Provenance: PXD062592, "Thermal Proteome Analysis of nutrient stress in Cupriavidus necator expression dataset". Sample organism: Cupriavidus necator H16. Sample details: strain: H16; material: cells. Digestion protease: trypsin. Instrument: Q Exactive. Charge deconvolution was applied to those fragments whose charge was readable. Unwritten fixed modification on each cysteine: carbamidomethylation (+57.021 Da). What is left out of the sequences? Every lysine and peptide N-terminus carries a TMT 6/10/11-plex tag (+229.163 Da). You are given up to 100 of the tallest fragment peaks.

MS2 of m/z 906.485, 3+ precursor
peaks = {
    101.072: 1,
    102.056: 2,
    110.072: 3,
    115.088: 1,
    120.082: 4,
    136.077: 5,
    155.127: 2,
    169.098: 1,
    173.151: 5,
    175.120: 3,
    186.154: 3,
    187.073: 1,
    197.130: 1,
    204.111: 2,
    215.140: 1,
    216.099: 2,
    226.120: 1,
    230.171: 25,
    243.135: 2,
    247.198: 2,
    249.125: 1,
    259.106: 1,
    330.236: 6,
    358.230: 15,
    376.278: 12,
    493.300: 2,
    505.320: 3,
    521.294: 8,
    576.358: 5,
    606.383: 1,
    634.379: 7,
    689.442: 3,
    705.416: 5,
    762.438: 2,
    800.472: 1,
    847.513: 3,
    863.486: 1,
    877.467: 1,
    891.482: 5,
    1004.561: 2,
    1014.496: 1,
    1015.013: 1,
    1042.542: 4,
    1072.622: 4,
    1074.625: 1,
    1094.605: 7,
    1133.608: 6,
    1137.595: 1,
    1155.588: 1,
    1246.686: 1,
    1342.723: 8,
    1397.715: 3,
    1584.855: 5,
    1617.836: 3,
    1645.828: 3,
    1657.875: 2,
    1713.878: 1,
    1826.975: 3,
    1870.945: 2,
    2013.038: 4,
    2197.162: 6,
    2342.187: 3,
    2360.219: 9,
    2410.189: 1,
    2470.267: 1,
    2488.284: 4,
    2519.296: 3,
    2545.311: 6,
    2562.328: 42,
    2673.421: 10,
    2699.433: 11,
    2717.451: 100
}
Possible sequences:
  QYLAGELELEFTPQGTLAEK with a sodium ion in place of a proton (+21.982 Da) (unlocalised), 90%
Source protein: CoA transferase subunit A (H16_A1331, Q0KC00)
Position in protein: 88-107
Protein's organism: Cupriavidus necator
Observed mass: 2716.433 Da
Marked peaks: 101.072 imm Q, 102.056 imm E, 120.082 imm F, 136.077 imm Y, 230.171 intact tag, 330.236 a1, 358.230 b1, 376.278 y1, 493.300 a2, 505.320 y2, 521.294 b2, 576.358 y3, 606.383 a3, 634.379 b3, 689.442 y4, 705.416 b4, 762.438 b5, 847.513 y6, 863.486 a6, 891.482 b6, 1004.561 b7, 1042.542 y17++, 1072.622 y8, 1133.608 b8, 1246.686 b9, 1397.715 b10, 1584.855 y12, 1617.836 a12, 1645.828 b12, 1713.878 y13, 1826.975 y14, 1870.945 b14, 2013.038 y16, 2197.162 y18, 2342.187 b19, 2360.219 y19, 2717.451 precursor